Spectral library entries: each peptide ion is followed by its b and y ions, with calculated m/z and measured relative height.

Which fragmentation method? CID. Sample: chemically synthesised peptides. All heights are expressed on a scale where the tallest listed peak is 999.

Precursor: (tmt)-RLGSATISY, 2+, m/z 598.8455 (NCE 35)
182.081 50 y1
269.113 200 y2
322.208 10 b4(2+)
357.727 30 b5(2+)
382.197 30 y3
386.271 150 b1
408.250 340 b6(2+)
464.793 569 b7(2+)
499.355 300 b2
508.309 999 b8(2+)
556.377 20 b3
643.409 10 b4
698.336 10 y7
714.446 40 b5
815.494 190 b6
928.578 260 b7
1015.610 60 b8

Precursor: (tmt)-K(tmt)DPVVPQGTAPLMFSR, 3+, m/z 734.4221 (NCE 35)
294.218 30 b1(2+)
351.731 999 b2(2+)
375.702 10 y6(2+)
400.258 40 b3(2+)
409.219 10 y3
449.792 430 b4(2+)
499.326 619 b5(2+)
540.260 20 y4
547.852 80 b6(2+)
587.428 20 b1
602.811 529 y11(2+)
611.882 100 b7(2+)
640.392 30 b8(2+)
652.345 70 y12(2+)
653.344 20 y5
690.916 60 b9(2+)
701.879 60 y13(2+)
702.455 150 b2
726.435 60 b10(2+)
750.397 190 y6
821.434 50 y7
831.503 30 b12(2+)
897.023 30 b13(2+)
898.576 110 b4
922.482 40 y8
970.558 30 b14(2+)
979.503 240 y9
997.645 460 b5
1014.074 30 b15(2+)
1107.562 40 y10
1204.614 509 y11
1303.683 30 y12
1499.804 300 y14

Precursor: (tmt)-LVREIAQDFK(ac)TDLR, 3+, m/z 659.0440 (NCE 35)
288.203 220 y2
343.254 30 b1
520.327 10 b7(2+)
577.840 220 b8(2+)
736.427 70 b10(2+)
786.951 10 b11(2+)
821.452 60 y6
840.550 10 b5
844.464 999 b12(2+)
911.588 40 b6
936.479 10 y7
1154.673 10 b8

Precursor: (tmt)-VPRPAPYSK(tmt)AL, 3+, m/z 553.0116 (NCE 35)
291.700 130 b3(2+)
329.239 250 b1
340.226 20 b4(2+)
375.745 90 b5(2+)
405.750 20 y5(2+)
424.271 20 b6(2+)
426.291 10 b2
454.276 120 y6(2+)
505.803 40 b7(2+)
538.321 100 y8(2+)
560.397 40 y3
582.393 40 b3
647.429 180 y4
664.898 659 y10(2+)
679.445 10 b4
727.948 20 b9(2+)
750.482 999 b5
763.466 10 b10(2+)
810.492 70 y5
907.545 240 y6
978.582 10 y7
1075.635 110 y8

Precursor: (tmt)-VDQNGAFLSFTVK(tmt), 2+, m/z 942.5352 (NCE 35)
329.239 160 b1
376.276 649 y1
444.266 999 b2
475.344 270 y2
571.345 20 y8(2+)
572.324 220 b3
576.392 440 y3
686.367 290 b4
723.460 390 y4
743.389 310 b5
810.492 909 y5
814.426 729 b6
923.576 460 y6
961.494 659 b7
1070.645 549 y7
1074.578 649 b8
1141.682 180 y8
1161.610 280 b9
1198.703 420 y9
1308.679 180 b10
1312.746 280 y10
1409.726 240 b11
1440.805 629 y11
1508.795 240 b12
1555.832 360 y12

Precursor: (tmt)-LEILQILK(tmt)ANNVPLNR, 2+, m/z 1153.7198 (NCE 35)
343.254 60 b1
472.297 410 b2
499.299 739 y4
585.381 360 b3
598.367 130 y5
627.878 20 y9(2+)
684.420 60 y10(2+)
698.465 350 b4
712.410 120 y6
740.997 60 b9(2+)
804.991 80 y12(2+)
826.524 999 b5
855.040 430 b11(2+)
861.533 80 y13(2+)
897.490 659 y8
904.574 430 b12(2+)
918.075 360 y14(2+)
939.608 549 b6
953.101 60 b13(2+)
982.596 130 y15(2+)
1009.643 230 b14(2+)
1052.692 410 b7
1066.664 270 b15(2+)
1254.748 689 y9
1367.832 699 y10
1409.950 539 b8
1480.987 599 b9
1595.030 130 b10
1608.975 310 y12
1709.073 270 b11
1722.059 260 y13
1808.141 589 b12
1835.143 100 y14
1964.185 110 y15

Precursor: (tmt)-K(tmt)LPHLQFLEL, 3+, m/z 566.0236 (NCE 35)
261.145 46 y2
467.816 93 b4(2+)
521.297 70 y4
524.358 139 b5(2+)
588.387 209 b6(2+)
661.921 534 b7(2+)
718.463 999 b8(2+)
782.984 651 b9(2+)

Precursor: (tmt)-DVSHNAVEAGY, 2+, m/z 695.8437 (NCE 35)
239.103 30 y2
345.197 80 b1
391.703 140 b5(2+)
427.222 370 b6(2+)
439.182 40 y4
444.266 20 b2
476.756 300 b7(2+)
523.749 20 y10(2+)
531.298 40 b3
538.251 30 y5
541.277 689 b8(2+)
576.796 619 b9(2+)
605.307 999 b10(2+)
609.288 20 y6
668.357 170 b4
723.331 10 y7
782.399 40 b5
853.437 70 b6
860.390 10 y8
947.422 10 y9
952.505 180 b7
1046.490 60 y10
1081.548 20 b8

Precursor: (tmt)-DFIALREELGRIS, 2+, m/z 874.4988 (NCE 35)
345.197 130 b1
432.257 10 y4
492.266 40 b2
536.809 10 y9(2+)
545.341 140 y5
572.328 20 y10(2+)
602.332 40 b8(2+)
605.350 50 b3
628.870 20 y11(2+)
658.874 40 b9(2+)
674.383 70 y6
676.387 60 b4
687.385 30 b10(2+)
702.404 999 y12(2+)
765.435 659 b11(2+)
789.471 80 b5
803.426 80 y7
821.978 360 b12(2+)
945.572 40 b6
959.527 10 y8
1072.611 10 y9
1074.615 60 b7
1143.648 30 y10
1203.657 150 b8
1256.732 10 y11
1316.741 30 b9
1373.763 10 b10
1403.801 70 y12

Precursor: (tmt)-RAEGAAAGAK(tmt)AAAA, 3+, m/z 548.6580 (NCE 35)
293.679 300 b3(2+)
357.708 100 b5(2+)
393.227 500 b6(2+)
428.746 999 b7(2+)
457.308 800 b2
492.775 500 b9(2+)
660.424 300 y5
671.404 600 b10(2+)
706.922 900 b11(2+)
714.410 100 b5
731.461 200 y6
742.441 999 b12(2+)
777.959 100 b13(2+)
785.447 200 b6
788.483 500 y7
856.484 200 b7
859.520 200 y8

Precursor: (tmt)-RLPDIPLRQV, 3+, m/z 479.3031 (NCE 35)
193.639 20 b1(2+)
250.181 10 b2(2+)
306.695 70 y5(2+)
356.221 999 b4(2+)
412.763 100 b5(2+)
420.751 10 y7(2+)
461.290 20 b6(2+)
515.330 20 y4
517.832 60 b7(2+)
595.882 30 b8(2+)
596.408 30 b3
612.383 220 y5
711.435 10 b4
725.467 370 y6

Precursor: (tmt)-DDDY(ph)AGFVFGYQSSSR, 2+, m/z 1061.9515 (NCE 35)
345.197 180 b1
349.183 20 y3
436.215 70 y4
460.224 260 b2
515.751 20 y9(2+)
564.274 50 y5
575.251 619 b3
589.285 20 y10(2+)
617.796 20 y11(2+)
653.315 30 y12(2+)
727.337 90 y6
774.830 70 y13(2+)
784.358 400 y7
818.281 160 b4
832.343 50 y14(2+)
889.318 200 b5
931.427 609 y8
946.339 150 b6
1030.495 999 y9
1093.408 340 b7
1177.564 130 y10
1192.476 490 b8
1234.585 210 y11
1305.622 150 y12
1339.545 250 b9
1396.566 70 b10
1548.652 519 y13
1559.629 100 b11
1663.679 210 y14
1687.688 70 b12
1778.706 160 y15
1948.784 30 b15

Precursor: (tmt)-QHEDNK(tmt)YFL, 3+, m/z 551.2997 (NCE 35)
248.147 53 b2(2+)
279.170 158 y2
312.669 210 b3(2+)
358.229 53 b1
370.182 421 b4(2+)
427.204 158 b5(2+)
495.288 368 b2
605.833 999 b6(2+)
687.364 999 b7(2+)
760.899 158 b8(2+)
799.492 53 y4
913.534 105 y5
1028.561 53 y6

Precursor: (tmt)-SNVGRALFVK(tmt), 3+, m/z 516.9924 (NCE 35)
317.202 67 b1
372.222 799 b5(2+)
376.276 966 y1
407.740 166 b6(2+)
431.245 200 b2
464.282 233 b7(2+)
475.344 932 y2
481.821 67 y6(2+)
530.314 266 b3
537.817 333 b8(2+)
559.866 133 y8(2+)
587.335 666 b4
616.887 333 y9(2+)
622.413 999 y3
735.497 366 y4
806.534 533 y5
927.557 33 b7
1074.626 67 b8
1173.694 33 b9